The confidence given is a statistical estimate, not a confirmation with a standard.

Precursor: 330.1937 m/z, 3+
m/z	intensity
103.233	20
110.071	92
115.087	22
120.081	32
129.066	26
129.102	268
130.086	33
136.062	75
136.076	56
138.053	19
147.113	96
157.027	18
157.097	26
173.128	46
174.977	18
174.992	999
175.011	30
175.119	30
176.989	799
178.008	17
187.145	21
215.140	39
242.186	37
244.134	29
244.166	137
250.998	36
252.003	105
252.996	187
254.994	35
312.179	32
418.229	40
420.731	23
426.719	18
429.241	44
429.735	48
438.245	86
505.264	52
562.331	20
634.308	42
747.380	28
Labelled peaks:
ion	m/z
y1	147.11
y2	244.17
y4	418.23
y5	505.26
y6	634.31
y8 2+	438.25
b2	242.19
y1-H2O	129.10
y1-NH3	130.09
y3-H2O 2+	157.10
y8-H2O 2+	429.24
y8-NH3 2+	429.74
Proposed sequence: LKLESSSPK (prob. 99%)
Theoretical neutral mass: 987.5601 Da
Error: -0.8 ppm
Share of listed intensity explained: 24%
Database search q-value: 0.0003
Measured neutral mass: 987.559 Da

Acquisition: Sample source (organism): Cricetulus griseus. Cleaved with trypsin. For these measurements the instrument was Orbitrap Eclipse and fragmentation was done by HCD.